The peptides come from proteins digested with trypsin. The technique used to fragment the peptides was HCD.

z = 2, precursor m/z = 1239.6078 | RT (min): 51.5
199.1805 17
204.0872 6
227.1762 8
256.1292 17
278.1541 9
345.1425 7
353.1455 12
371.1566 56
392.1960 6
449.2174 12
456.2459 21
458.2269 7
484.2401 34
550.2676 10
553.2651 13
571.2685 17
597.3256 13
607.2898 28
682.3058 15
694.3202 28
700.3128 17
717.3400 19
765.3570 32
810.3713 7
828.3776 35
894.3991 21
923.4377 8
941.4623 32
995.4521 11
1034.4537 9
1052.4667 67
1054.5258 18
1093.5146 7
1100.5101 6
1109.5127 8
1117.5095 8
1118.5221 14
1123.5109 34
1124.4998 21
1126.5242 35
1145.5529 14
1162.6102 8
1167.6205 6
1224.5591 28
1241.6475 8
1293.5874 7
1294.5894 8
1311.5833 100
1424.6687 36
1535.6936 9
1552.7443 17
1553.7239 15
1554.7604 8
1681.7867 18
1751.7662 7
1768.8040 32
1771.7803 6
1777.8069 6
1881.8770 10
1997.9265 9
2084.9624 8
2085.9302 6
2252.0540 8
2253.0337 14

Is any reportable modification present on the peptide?
No, nothing to report.

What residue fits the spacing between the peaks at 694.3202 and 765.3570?
With a residue mass of 71.0371, alanine (A) matches the gap of 71.0368.

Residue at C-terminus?
Lysine (K).

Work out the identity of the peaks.
m/z 278.1541: y2 +MK
m/z 392.1960: y3 +N
m/z 449.2174: y4 +G
m/z 550.2676: y5 +T
m/z 607.2898: y6 +G
m/z 694.3202: y7 +S
m/z 765.3570: y8 +A
m/z 894.3991: y9 +E
m/z 995.4521: y10 +T
m/z 1052.4667: y11 +G
m/z 1123.5109: y12 +A
m/z 1224.5591: y13 +T
m/z 1311.5833: y14 +S
m/z 1424.6687: y15 +I
m/z 1552.7443: y16 +Q
m/z 1681.7867: y17 +E
m/z 1768.8040: y18 +S
m/z 1881.8770: y19 +L
m/z 941.4623: y19^2+
m/z 2252.0540: y23
m/z 1126.5242: y23^2+
m/z 227.1762: b2 +II
m/z 597.3256: b6
m/z 1054.5258: b10
m/z 1167.6205: b11 +I
m/z 1034.4537: y11-H2O
m/z 1293.5874: y14-H2O
m/z 1535.6936: y16-NH3
m/z 1751.7662: y18-NH3
m/z 1117.5095: y23-H2O^2+
m/z 199.1805: a2
m/z 256.1292: int. PAS
m/z 345.1425: int. SEQ
m/z 371.1566: int. PASD
m/z 458.2269: int. LSEQ
m/z 484.2401: int. PASDL
m/z 1294.5894: y14-H2O iso1

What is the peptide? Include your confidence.
1. IIPASDLSEQISTAGTEASGTGNMK (confidence 99%)

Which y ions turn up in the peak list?
y2, y3, y4, y5, y6, y7, y8, y9, y10, y11, y12, y13, y14, y15, y16, y17, y18, y19 and y23.

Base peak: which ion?
The ion at m/z 1311.5833 is y14, corresponding to the last 14 residues (STAGTEASGTGNMK), charge 1+.

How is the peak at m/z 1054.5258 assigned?
m/z 1054.5258 = b10; the first 10 residues (IIPASDLSEQ), charge 1+.

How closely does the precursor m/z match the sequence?
Against the calculated m/z of 1239.6051, the error is +2.2 ppm.